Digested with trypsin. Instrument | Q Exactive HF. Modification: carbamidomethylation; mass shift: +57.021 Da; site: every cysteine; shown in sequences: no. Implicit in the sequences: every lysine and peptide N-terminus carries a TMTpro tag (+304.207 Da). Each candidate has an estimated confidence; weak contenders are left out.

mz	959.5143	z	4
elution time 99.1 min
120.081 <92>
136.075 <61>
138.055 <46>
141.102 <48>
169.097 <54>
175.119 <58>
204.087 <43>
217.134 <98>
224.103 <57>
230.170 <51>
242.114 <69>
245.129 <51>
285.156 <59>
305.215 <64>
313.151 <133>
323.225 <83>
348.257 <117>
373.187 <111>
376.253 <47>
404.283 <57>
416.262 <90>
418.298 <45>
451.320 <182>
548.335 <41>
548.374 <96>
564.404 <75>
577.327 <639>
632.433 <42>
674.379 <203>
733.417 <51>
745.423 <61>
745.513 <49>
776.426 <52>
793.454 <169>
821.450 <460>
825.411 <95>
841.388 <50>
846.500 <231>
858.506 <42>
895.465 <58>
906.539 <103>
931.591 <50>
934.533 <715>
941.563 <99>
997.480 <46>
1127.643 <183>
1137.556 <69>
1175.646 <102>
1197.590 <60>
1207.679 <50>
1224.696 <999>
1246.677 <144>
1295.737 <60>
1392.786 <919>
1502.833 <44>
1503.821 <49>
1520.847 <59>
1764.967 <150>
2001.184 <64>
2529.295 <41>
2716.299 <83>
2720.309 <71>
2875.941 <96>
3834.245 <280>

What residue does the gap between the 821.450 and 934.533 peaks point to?
The spacing of 113.083 matches leucine or isoleucine (L/I), whose residue mass is 113.084.

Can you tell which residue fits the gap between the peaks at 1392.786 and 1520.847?
Peak-to-peak difference 128.061; matches glutamine (Q), residue mass 128.059.

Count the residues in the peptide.
Residue count: 35.

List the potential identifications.
ASNPFLPSGAPATGPSVTNPFQPAPPATLTLN[Deamidated]QLR, highly likely, 95%

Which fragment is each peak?
175.119 -> y1 +R | 416.262 -> y3 +QL | 745.423 -> y6 +TLN[Deamidated] | 858.506 -> y7 +L | 1127.643 -> y10 +PAT | 1224.696 -> y11 +P | 1295.737 -> y12 +A | 1392.786 -> y13 +P | 1520.847 -> y14 +Q | 1764.967 -> y16 +PF | 376.253 -> b1 +A | 577.327 -> b3 +SN | 674.379 -> b4 +P | 821.450 -> b5 +F | 934.533 -> b6 +L | 1175.646 -> b9 +PSG | 1246.677 -> b10 +A | 1207.679 -> y11-NH3 | 1502.833 -> y14-H2O | 1503.821 -> y14-NH3 | 348.257 -> a1 | 793.454 -> a5 | 906.539 -> a6 | 141.102 -> internal-AP-CO | 169.097 -> internal-AP | 217.134 -> internal-PF-CO | 224.103 -> internal-PSG-H2O | 242.114 -> internal-PSG | 245.129 -> internal-PF | 313.151 -> internal-TNP | 373.187 -> internal-PFQ | 120.081 -> imm F | 305.215 -> tag ion